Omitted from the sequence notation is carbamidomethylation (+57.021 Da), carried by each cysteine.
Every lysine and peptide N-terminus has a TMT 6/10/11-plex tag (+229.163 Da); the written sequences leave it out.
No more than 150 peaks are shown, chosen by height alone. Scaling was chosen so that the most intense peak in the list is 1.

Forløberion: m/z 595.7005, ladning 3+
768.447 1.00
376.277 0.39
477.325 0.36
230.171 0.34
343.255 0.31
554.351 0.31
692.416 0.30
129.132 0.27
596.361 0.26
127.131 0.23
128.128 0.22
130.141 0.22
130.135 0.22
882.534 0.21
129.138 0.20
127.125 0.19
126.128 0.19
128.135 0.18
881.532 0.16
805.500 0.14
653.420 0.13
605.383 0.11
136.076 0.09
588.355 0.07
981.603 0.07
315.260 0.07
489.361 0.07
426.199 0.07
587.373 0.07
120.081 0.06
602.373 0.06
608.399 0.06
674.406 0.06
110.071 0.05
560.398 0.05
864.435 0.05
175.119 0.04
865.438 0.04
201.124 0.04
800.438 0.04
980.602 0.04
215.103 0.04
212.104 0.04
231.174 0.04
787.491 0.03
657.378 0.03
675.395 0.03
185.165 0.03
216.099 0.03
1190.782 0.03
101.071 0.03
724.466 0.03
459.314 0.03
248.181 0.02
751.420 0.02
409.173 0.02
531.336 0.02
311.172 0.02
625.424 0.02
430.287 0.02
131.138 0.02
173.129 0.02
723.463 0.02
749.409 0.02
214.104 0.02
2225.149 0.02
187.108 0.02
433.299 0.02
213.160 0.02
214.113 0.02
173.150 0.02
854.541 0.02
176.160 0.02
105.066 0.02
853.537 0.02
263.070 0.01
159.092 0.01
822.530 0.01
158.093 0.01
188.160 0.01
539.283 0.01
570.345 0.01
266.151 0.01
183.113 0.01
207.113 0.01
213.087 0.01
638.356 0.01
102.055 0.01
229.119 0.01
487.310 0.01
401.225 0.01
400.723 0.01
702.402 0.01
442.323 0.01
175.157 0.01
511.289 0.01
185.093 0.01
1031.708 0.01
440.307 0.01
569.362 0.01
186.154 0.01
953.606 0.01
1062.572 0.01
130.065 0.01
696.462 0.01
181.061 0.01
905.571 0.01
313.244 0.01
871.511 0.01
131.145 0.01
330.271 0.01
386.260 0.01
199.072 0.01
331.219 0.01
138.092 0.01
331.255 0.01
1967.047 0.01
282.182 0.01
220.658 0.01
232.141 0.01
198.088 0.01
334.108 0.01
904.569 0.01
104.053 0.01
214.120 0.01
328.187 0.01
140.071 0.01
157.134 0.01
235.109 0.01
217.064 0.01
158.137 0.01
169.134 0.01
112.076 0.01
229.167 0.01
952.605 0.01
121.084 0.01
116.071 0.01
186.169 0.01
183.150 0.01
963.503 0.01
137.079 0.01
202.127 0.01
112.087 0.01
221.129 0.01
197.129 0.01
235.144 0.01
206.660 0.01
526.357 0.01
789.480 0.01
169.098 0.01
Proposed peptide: LPNVDLVLSQTK (99%)
PTMs: only the fixed ones
Calculated mass: 1784.0813 Da
Mass error: -0.9 ppm
Matched intensity: 76%
Source protein: Laminin subunit beta-3 (LAMB3, Q13751)
Protein positions: 942-953
Stretches of unproven order: none
Peak labels: 101.071: Imm-Q | 126.128: tag reporter | 127.125: tag reporter | 127.131: tag reporter | 128.128: tag reporter | 128.135: tag reporter | 129.132: tag reporter | 129.138: tag reporter | 130.135: tag reporter | 130.141: tag reporter | 131.138: tag reporter | 131.145: tag reporter | 173.129: internal LS-28 | 183.113: internal LS-18 | 185.165: internal LV-28 | 186.169: internal LV-28 iso1 | 187.108: internal VD-28 | 198.088: internal SQ-18 | 201.124: internal LS | 202.127: internal LS iso1 | 212.104: internal PN | 213.160: internal LV | 214.120: internal NV | 215.103: internal VD | 216.099: internal SQ | 229.119: internal DL | 230.171: cleaved tag | 231.174: cleaved tag iso1 | 311.172: internal PNV | 315.260: a1 | 328.187: internal VDL | 343.255: b1 | 376.277: y1 | 426.199: internal PNVD | 440.307: b2 | 459.314: y2-18 | 477.325: y2 | 526.357: a3 | 539.283: internal PNVDL | 554.351: b3 | 587.373: y3-18 | 588.355: y3-17 | 605.383: y3 | 625.424: a4 | 638.356: internal PNVDLV | 653.420: b4 | 674.406: y4-18 | 675.395: y4-17 | 692.416: y4 | 751.420: b5-17 | 768.447: b5 | 787.491: y5-18 | 805.500: y5 | 853.537: a6 | 854.541: a6 iso1 | 881.532: b6 | 904.569: y6 | 952.605: a7 | 980.602: b7

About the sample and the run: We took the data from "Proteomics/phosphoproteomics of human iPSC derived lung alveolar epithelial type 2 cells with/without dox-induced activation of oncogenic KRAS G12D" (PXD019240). Species: Homo sapiens. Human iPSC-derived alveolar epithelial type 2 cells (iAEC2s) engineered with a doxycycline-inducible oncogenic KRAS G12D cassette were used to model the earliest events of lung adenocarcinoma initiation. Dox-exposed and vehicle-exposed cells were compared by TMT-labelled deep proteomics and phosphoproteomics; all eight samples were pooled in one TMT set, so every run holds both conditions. Sample conditions: strain: iPSC line with NKX2-1 GFP and SFTPC tdTomato reporters; material: iPSC-derived alveolar epithelial type 2 cells; genotype: doxycycline-inducible KRAS G12D in AAVS1; extract: whole proteome; tmt mix: doxycycline vs vehicle. Digestion protease: trypsin. The instrument in this experiment was Q Exactive HF-X. Multiply charged fragments may be listed at their singly charged m/z, since the data were charge-deconvoluted.